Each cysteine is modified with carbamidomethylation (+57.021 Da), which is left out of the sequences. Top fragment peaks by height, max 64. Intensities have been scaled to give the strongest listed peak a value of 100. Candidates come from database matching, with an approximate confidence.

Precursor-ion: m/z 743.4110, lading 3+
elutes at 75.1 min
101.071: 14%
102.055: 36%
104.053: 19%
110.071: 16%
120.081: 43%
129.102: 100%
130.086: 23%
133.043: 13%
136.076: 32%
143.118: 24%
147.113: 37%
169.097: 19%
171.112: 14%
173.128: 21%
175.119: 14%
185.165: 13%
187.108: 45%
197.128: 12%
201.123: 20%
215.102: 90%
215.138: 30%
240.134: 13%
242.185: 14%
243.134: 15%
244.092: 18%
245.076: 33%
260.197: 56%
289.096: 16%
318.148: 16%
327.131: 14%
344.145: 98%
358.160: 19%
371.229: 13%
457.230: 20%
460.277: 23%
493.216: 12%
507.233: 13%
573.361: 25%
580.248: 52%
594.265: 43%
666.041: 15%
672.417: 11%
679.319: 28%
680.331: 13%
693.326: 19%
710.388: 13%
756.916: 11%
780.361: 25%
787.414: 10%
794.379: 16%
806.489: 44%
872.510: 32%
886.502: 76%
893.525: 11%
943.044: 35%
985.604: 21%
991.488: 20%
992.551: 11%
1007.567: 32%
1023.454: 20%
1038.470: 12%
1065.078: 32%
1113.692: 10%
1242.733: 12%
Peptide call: VDELCGALKEKLEAVIAELK
Match confidence: 99%
Mods: only the fixed ones; Elemental formula: C98H170N24O32S; From protein: Thioredoxin domain-containing protein 2 (TXNDC2, Q86VQ3); Location: 534-553; Species: Homo sapiens; Measured neutral mass: 2227.211 Da; Order not fixed by the main ion series: G6-K9, E13-V15, A17-E18
Peak identities:
147.11	y1
260.20	y2
460.28	y4
573.36	y5
872.51	y8
985.60	y9
1113.69	y10
1242.73	y11
806.49	y15(2+)
886.50	y16(2+)
943.04	y17(2+)
1007.57	y18(2+)
1065.08	y19(2+)
710.39	y19(3+)
215.10	b2
344.15	b3
457.23	b4
129.10	y1-H2O
130.09	y1-NH3
242.19	y2-H2O
371.23	y3-H2O
187.11	a2
143.12	int(AV-CO)
171.11	int(AV)
215.14	int(EL-CO)
243.13	int(EL)
245.08	int(DE)
289.10	int(CGA)
358.16	int(DEL)
102.06	immonium E
133.04	immonium C(cam)

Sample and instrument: Species of origin: Homo sapiens. Proteins were cut into peptides with trypsin. The spectra were recorded with HCD fragmentation.